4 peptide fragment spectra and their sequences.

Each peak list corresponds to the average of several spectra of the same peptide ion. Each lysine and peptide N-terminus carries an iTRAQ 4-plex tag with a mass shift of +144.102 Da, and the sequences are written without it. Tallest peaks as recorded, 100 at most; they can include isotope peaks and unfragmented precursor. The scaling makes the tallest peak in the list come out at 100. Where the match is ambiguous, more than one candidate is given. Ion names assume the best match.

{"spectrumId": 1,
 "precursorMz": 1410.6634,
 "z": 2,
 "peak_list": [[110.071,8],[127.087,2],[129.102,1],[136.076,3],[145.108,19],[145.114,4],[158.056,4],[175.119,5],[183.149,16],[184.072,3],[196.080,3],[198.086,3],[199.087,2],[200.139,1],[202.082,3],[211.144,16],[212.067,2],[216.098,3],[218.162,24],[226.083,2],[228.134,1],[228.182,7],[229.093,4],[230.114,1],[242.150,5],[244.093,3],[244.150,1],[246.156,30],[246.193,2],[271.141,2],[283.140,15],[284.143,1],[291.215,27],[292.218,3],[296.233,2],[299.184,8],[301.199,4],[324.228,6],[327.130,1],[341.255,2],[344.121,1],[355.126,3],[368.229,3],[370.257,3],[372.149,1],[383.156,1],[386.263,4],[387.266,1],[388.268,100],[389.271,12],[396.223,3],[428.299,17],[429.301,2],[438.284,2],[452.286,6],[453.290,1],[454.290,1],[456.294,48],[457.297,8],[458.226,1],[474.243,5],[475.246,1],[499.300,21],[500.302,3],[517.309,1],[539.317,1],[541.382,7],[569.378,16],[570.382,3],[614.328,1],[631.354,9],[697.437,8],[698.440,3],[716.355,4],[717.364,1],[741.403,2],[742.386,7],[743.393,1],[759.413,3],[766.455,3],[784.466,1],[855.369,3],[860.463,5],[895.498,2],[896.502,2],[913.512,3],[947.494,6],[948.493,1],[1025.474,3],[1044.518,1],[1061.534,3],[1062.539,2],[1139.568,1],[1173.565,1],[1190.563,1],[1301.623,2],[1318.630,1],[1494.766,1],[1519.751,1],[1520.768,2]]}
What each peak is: 291.215 [y1+]; 388.268 [y2+]; 517.309 [y3+]; 631.354 [y4+]; 759.413 [y5+]; 860.463 [y6+]; 947.494 [y7+]; 1061.534 [y8+]; 1318.630 [y10+]; 246.156 [b1+]; 456.294 [b3+]; 569.378 [b4+]; 697.437 [b5+]; 784.466 [b6+]; 913.512 [b7+]; 370.257 [y2-H2O+]; 499.300 [y3-H2O+]; 614.328 [y4-NH3+]; 741.403 [y5-H2O+]; 742.386 [y5-NH3+]; 1301.623 [y10-NH3+]; 438.284 [b3-H2O+]; 766.455 [b6-H2O+]; 895.498 [b7-H2O+]; 218.162 [a1+]; 428.299 [a3+]; 541.382 [a4+]; 183.149 [int PI-CO]; 184.072 [int NS-H2O]; 198.086 [int QS-H2O]; 202.082 [int NS]; 211.144 [int PI]; 216.098 [int QS]; 229.093 [int NN]; 230.114 [int TQ]; 242.150 [int IQ]; 244.093 [int DQ]; 324.228 [int PII]; 344.121 [int DNN]; 372.149 [int QEN]; 452.286 [int PIIQ]; 458.226 [int IQSE]; 539.317 [int PIIQS]; 145.108 [intact tag]; 292.218 [y1+ iso1]; 389.271 [y2+ iso1]; 429.301 [a3+ iso1]; 453.290 [int PIIQ iso1]; 457.297 [b3+ iso1]; 500.302 [y3-H2O+ iso1]; 570.382 [b4+ iso1]; 698.440 [b5+ iso1]; 743.393 [y5-NH3+ iso1]; 896.502 [b7-H2O+ iso1]; 948.493 [y7+ iso1]; 1062.539 [y8+ iso1]
Proposed peptide: TPIIQSEMDNNDQENSTQNEPK
Match confidence: 0.99
Lower-ranked matches: none
Formula: C109[13C]6H186N32[15N]2O46S; Intensity explained: 79%

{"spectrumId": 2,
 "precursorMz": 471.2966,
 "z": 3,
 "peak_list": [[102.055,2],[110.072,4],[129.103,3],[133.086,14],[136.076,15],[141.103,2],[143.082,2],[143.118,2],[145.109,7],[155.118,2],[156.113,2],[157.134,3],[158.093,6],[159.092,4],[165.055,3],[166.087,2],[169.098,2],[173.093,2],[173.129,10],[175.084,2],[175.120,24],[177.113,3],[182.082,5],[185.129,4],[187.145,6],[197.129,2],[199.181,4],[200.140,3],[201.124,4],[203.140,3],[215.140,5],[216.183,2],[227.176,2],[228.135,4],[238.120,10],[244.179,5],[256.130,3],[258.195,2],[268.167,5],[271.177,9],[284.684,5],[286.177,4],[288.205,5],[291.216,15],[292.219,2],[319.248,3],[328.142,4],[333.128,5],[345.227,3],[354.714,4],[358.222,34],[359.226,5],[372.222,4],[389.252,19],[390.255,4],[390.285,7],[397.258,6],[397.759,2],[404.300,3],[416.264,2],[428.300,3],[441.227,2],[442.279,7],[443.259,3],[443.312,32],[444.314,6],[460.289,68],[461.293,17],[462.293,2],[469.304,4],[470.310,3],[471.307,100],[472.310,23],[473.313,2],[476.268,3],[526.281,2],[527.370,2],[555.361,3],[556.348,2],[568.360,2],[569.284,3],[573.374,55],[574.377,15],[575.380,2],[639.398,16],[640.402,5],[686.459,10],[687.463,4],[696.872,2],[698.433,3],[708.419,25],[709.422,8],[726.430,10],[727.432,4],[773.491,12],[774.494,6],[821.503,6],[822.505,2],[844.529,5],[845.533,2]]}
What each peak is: 175.120 [y1+]; 288.205 [y2+]; 389.252 [y3+]; 460.289 [y4+]; 573.374 [y5+]; 686.459 [y6+]; 773.491 [y7+]; 844.529 [y8+]; 244.179 [b1+]; 358.222 [b2+]; 568.360 [b4+]; 639.398 [b5+]; 726.430 [b6+]; 158.093 [y1-NH3+]; 271.177 [y2-NH3+]; 372.222 [y3-NH3+]; 442.279 [y4-H2O+]; 443.259 [y4-NH3+]; 555.361 [y5-H2O+]; 556.348 [y5-NH3+]; 708.419 [b6-H2O+]; 821.503 [b7-H2O+]; 216.183 [a1+]; 443.312 [a3+]; 698.433 [a6+]; 141.103 [int PA-CO]; 157.134 [int LA-CO]; 169.098 [int PA]; 173.093 [int AT]; 173.129 [int SL-CO]; 185.129 [int LA]; 187.145 [int TL-CO]; 197.129 [int TL-H2O]; 199.181 [int LL-CO]; 200.140 [int NL-CO]; 201.124 [int SL]; 215.140 [int TL]; 227.176 [int LL]; 228.135 [int NL]; 238.120 [int PAS-H2O]; 256.130 [int PAS]; 268.167 [int LAT-H2O]; 286.177 [int LAT]; 145.109 [intact tag]; 359.226 [b2+ iso1]; 390.255 [y3+ iso1]; 444.314 [a3+ iso1]; 461.293 [y4+ iso1]; 462.293 [y4+ iso2]; 574.377 [y5+ iso1]; 575.380 [y5+ iso2]; 640.402 [b5+ iso1]; 687.463 [y6+ iso1]; 709.422 [b6-H2O+ iso1]; 727.432 [b6+ iso1]; 774.494 [y7+ iso1]; 822.505 [b7-H2O+ iso1]; 845.533 [y8+ iso1]
Proposed peptide: VNLPASLLATLR
Match confidence: 0.99
Lower-ranked matches: none
Formula: C61[13C]3H114N17[15N]O17; Intensity explained: 65%

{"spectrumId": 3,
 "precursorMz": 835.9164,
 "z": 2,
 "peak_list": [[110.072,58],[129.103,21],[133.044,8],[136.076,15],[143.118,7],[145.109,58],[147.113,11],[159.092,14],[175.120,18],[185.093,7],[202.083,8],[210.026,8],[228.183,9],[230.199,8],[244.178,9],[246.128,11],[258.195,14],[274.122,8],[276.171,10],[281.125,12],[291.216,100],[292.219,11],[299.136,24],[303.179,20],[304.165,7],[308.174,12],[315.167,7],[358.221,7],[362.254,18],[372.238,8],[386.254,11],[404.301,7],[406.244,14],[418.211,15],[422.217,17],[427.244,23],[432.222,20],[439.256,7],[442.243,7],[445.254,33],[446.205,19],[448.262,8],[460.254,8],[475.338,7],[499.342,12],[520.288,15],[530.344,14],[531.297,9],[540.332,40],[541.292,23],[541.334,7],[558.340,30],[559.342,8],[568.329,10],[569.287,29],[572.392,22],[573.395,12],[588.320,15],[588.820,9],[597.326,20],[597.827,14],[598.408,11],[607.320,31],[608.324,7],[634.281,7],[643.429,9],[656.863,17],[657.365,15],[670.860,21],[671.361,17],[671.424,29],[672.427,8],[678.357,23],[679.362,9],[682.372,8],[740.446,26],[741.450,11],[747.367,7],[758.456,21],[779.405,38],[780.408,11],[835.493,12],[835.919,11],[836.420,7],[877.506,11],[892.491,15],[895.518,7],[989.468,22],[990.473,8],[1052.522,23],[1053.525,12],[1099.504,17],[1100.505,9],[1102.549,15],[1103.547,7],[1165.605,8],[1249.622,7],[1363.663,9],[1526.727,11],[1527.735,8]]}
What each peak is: 175.120 [y1+]; 303.179 [y2+]; 432.222 [y3+]; 634.281 [y5+]; 747.367 [y6+]; 989.468 [y8+]; 1102.549 [y9+]; 1249.622 [y10+]; 1363.663 [y11+]; 308.174 [b1+]; 422.217 [b2+]; 569.287 [b3+]; 682.372 [b4+]; 541.292 [a3+]; 835.919 [precursor++]; 136.076 [imm(Y)]; 145.109 [intact tag]; 836.420 [precursor++ iso1]; 990.473 [y8+ iso1]; 1103.547 [y9+ iso1]
Proposed peptide: YNFINQLSDEQR
Match confidence: 0.99
Lower-ranked matches: none
Formula: C70[13C]3H111N20[15N]O24; Intensity explained: 20%

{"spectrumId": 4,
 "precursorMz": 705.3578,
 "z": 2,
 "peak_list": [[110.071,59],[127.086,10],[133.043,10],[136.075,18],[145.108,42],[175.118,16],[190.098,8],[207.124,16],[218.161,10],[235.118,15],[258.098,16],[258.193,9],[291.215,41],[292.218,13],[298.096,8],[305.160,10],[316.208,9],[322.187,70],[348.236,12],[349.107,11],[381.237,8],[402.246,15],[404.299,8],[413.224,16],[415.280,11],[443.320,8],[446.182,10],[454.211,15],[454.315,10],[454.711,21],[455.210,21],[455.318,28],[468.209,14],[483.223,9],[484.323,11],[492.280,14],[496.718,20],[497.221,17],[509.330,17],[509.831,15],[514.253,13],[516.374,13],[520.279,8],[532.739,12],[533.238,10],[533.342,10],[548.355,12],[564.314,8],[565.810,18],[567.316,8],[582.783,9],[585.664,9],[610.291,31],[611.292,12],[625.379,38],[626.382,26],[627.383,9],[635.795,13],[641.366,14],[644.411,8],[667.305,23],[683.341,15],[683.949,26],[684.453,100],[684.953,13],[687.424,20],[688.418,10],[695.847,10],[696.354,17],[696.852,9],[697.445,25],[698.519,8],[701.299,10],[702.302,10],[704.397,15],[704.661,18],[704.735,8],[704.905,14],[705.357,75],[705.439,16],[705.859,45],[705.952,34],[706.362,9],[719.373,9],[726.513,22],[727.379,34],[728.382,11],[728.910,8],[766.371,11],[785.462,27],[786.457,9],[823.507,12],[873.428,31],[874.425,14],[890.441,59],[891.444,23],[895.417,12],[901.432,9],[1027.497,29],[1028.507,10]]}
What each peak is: 175.118 [y1+]; 322.187 [y2+]; 564.314 [y4+]; 727.379 [y5+]; 890.441 [y6+]; 1027.497 [y7+]; 514.253 [y7++]; 582.783 [y8++]; 520.279 [b3+]; 683.341 [b4+]; 305.160 [y2-NH3+]; 218.161 [a1+]; 492.280 [a3+]; 696.354 [precursor-H2O++]; 705.357 [precursor++]; 110.071 [imm(H)]; 136.075 [imm(Y)]; 145.108 [intact tag]; 696.852 [precursor-H2O++ iso1]; 705.859 [precursor++ iso1]; 706.362 [precursor++ iso2]; 728.382 [y5+ iso1]; 891.444 [y6+ iso1]; 1028.507 [y7+ iso1]
Proposed peptide: THHYYLEFR
Match confidence: 0.99
Lower-ranked matches: none
Formula: C64[13C]3H92N17[15N]O16; Intensity explained: 33%; Protein's organism: Plasmodium falciparum

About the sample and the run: The sample was taken from Plasmodium falciparum. Method used for fragmentation: HCD.